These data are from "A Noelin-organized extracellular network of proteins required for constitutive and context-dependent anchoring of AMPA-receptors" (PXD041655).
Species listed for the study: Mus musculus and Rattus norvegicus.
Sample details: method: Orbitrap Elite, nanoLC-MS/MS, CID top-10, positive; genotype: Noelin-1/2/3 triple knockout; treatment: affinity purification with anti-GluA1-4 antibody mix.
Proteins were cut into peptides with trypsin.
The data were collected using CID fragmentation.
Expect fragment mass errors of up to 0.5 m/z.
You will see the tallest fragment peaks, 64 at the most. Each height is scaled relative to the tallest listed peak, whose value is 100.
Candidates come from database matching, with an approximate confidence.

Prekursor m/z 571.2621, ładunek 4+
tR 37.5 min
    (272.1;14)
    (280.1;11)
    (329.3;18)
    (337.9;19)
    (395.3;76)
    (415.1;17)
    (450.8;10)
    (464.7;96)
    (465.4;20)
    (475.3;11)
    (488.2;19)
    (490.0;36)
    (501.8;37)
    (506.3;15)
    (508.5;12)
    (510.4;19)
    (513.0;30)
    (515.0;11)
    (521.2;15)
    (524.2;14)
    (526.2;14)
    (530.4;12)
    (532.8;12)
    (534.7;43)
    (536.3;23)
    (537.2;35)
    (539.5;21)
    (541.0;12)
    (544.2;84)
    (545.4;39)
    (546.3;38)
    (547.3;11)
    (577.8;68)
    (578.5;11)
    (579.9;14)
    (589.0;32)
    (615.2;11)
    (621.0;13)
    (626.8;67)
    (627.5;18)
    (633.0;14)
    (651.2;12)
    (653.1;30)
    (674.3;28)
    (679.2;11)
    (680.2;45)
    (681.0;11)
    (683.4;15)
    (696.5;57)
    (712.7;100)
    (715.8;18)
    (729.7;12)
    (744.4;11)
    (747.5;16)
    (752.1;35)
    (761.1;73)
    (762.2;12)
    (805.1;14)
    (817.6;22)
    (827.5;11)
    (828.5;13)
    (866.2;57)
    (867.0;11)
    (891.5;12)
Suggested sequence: M(ox)PC(cam)FPIESKEEEDKAEQAK
P(correct): 99%
Close rivals: n/a
PTMs: oxidation on M1 and carbamidomethylation on C3 | Formula: C96H152N24O36S2 | Explained intensity: 48% | Backbone bonds with an ion: 11 of 18 | From protein: Microtubule-associated protein 2 (Map2, P20357) | Protein positions: 757-775 | Protein's organism: Mus musculus | Residues the ladder does not order: M1-P2, K14-A15, E16-K19
Interpreted peaks: y4 at 475.3 | y6++ at 337.9 | y7++ at 395.3 | y10++ at 589.0 | y11++ at 653.1 | y12++ at 696.5 | y12+++ at 464.7 | y13++ at 761.1 | y14++ at 817.6 | y15++ at 866.2 | y15+++ at 577.8 | y16+++ at 626.8 | y17+++ at 680.2 | b7 at 891.5 | b12++ at 747.5 | b13++ at 805.1 | b6-H2O at 744.4 | y9++ or a4 at 524.2 | y18+++ or b18+++ at 712.7